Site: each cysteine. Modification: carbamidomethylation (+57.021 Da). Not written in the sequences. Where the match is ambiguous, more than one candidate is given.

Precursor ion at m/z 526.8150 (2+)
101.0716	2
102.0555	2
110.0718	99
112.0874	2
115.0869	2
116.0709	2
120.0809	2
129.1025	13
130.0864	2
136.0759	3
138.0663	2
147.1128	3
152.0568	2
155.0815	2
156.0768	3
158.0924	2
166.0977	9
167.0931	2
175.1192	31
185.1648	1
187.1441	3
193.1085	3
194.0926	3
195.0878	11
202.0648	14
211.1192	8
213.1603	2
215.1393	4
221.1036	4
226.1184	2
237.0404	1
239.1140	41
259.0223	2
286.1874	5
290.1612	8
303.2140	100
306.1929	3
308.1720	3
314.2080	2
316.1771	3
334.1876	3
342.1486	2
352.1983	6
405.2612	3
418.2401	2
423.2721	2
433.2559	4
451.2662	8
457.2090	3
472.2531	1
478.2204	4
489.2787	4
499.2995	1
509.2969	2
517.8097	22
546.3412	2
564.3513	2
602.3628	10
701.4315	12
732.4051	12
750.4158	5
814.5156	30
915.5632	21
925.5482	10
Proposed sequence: HTLVIADKR - secure, 99%
Modified residues: none | Molecular formula: C46H81N15O13 | Bonds covered: 8 of 8 | Observed mass: 1051.615 Da | Order not fixed by the main ion series: none
Ion assignments: Imm-H = 110.0718, Imm-R-17 = 112.0874, y1-17 = 158.0924, y1 = 175.1192, internal-LV-28 = 185.1648, internal-TL-28 = 187.1441, a2 = 211.1192, internal-LV = 213.1603, internal-TL = 215.1393, b2-18 = 221.1036, b2 = 239.1140, y2-17 = 286.1874, y2 = 303.2140, internal-TLV = 314.2080, b3-18 = 334.1876, b3 = 352.1983, y3 = 418.2401, a4 = 423.2721, b4-18 = 433.2559, b4 = 451.2662, y4-17 = 472.2531, y4 = 489.2787, p-18^2 = 517.8097, b5-18 = 546.3412, b5 = 564.3513, y5 = 602.3628, y6 = 701.4315, b7-18 = 732.4051, b7 = 750.4158, y7 = 814.5156, y8 = 915.5632

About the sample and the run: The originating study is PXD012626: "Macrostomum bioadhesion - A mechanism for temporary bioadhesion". organism=Macrostomum lignano. The study identifies the proteins behind temporary adhesion in the flatworm Macrostomum lignano. Adhesive footprints from intact and tail-amputated worms, deglycosylated tail tissue, and lectin PNA pull-downs with blocked-lectin controls were analysed by LC-MS/MS after digestion with different proteases. Sample conditions: strain: DV1. The peptides result from digestion with trypsin. Note that the data were acquired on Q Exactive with HCD fragmentation.